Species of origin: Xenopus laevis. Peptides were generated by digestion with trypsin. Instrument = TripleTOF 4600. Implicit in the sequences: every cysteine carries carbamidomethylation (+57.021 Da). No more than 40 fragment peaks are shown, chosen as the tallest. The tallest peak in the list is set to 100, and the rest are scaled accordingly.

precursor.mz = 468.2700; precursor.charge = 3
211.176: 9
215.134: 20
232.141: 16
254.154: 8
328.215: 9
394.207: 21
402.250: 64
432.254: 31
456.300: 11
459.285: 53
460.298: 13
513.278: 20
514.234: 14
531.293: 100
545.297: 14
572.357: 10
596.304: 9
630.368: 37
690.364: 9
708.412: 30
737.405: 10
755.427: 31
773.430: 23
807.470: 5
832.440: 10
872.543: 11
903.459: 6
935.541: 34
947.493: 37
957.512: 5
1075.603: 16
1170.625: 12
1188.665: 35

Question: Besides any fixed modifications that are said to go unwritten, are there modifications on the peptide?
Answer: None to report.

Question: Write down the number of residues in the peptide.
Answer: The peptide has 13 residues.

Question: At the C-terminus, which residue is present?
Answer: The residue is arginine (R).

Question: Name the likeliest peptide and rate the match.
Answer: TILKDTTVEGLGR
Assignment confidence: secure

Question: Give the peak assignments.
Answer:
531.293: y5
402.250: y4
630.368: y6
947.493: y9
1188.665: y11
755.427: b7-H2O
773.430: b7
513.278: y5-H2O
1075.603: y10
232.141: y2
1170.625: y11-H2O
832.440: y8

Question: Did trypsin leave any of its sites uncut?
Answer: Total missed: 1 (after K4).

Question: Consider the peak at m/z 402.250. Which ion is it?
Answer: That's y4 at m/z 402.250, in other words the last 4 residues (GLGR), charge 1+.

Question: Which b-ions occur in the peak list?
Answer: b7.

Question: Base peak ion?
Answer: m/z 531.293: y5, the last 5 residues (EGLGR), charge 1+.